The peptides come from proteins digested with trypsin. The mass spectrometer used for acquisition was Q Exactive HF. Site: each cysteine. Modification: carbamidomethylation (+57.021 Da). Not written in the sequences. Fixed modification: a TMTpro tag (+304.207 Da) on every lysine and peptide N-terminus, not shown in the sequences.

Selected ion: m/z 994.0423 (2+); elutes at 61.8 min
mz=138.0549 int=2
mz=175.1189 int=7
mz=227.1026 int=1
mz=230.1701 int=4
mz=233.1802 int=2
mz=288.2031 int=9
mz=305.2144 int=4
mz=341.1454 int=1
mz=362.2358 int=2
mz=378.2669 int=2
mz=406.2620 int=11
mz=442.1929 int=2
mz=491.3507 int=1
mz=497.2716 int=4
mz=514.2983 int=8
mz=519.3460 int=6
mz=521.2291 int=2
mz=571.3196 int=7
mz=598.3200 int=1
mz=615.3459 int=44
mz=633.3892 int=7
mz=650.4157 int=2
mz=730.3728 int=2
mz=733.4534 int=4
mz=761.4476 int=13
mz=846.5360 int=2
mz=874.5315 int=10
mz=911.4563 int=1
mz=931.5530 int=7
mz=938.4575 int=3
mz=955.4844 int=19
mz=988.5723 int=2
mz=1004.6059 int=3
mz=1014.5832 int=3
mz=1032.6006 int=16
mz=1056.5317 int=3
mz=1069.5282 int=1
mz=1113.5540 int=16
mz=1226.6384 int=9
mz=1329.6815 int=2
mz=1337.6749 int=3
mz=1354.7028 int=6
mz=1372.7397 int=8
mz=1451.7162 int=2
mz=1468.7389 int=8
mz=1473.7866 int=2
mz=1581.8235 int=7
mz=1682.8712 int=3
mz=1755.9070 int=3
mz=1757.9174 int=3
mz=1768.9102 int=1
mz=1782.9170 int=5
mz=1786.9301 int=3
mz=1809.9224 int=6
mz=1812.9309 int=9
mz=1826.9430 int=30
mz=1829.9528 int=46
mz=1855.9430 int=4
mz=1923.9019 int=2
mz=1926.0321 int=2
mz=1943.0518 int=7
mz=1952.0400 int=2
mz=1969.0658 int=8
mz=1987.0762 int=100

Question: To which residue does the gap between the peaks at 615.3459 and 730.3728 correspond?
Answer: The match is aspartate (D): gap 115.0269, residue mass 115.0269.

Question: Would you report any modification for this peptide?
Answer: No modification to report.

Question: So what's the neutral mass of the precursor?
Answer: First m/z − 1.00728, then × 2: 1986.070 Da.

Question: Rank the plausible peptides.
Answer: TLNQLGTPQDTPELR (99%)

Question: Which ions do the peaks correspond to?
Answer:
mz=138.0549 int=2 n/a
mz=175.1189 int=7 y1
mz=227.1026 int=1 internal PE
mz=230.1701 int=4 n/a
mz=233.1802 int=2 n/a
mz=288.2031 int=9 y2
mz=305.2144 int=4 intact tag
mz=341.1454 int=1 internal PQD
mz=362.2358 int=2 n/a
mz=378.2669 int=2 a1
mz=406.2620 int=11 b1
mz=442.1929 int=2 internal TPQD
mz=491.3507 int=1 a2
mz=497.2716 int=4 y4-NH3
mz=514.2983 int=8 y4
mz=519.3460 int=6 b2
mz=521.2291 int=2 n/a
mz=571.3196 int=7 n/a
mz=598.3200 int=1 y5-NH3
mz=615.3459 int=44 y5
mz=633.3892 int=7 b3
mz=650.4157 int=2 n/a
mz=730.3728 int=2 y6
mz=733.4534 int=4 a4
mz=761.4476 int=13 b4
mz=846.5360 int=2 a5
mz=874.5315 int=10 b5
mz=911.4563 int=1 n/a
mz=931.5530 int=7 b6
mz=938.4575 int=3 y8-NH3
mz=955.4844 int=19 y8
mz=988.5723 int=2 n/a
mz=1004.6059 int=3 a7
mz=1014.5832 int=3 b7-H2O
mz=1032.6006 int=16 b7
mz=1056.5317 int=3 y9
mz=1069.5282 int=1 n/a
mz=1113.5540 int=16 y10
mz=1226.6384 int=9 y11
mz=1329.6815 int=2 n/a
mz=1337.6749 int=3 y12-NH3
mz=1354.7028 int=6 y12
mz=1372.7397 int=8 b10
mz=1451.7162 int=2 y13-NH3
mz=1468.7389 int=8 y13
mz=1473.7866 int=2 b11
mz=1581.8235 int=7 y14
mz=1682.8712 int=3 n/a
mz=1755.9070 int=3 n/a
mz=1757.9174 int=3 n/a
mz=1768.9102 int=1 n/a
mz=1782.9170 int=5 n/a
mz=1786.9301 int=3 n/a
mz=1809.9224 int=6 n/a
mz=1812.9309 int=9 n/a
mz=1826.9430 int=30 n/a
mz=1829.9528 int=46 n/a
mz=1855.9430 int=4 n/a
mz=1923.9019 int=2 n/a
mz=1926.0321 int=2 n/a
mz=1943.0518 int=7 n/a
mz=1952.0400 int=2 n/a
mz=1969.0658 int=8 n/a
mz=1987.0762 int=100 p

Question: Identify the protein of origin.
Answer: Syntaxin-7 (Stx7, O70257), residues 35 to 49.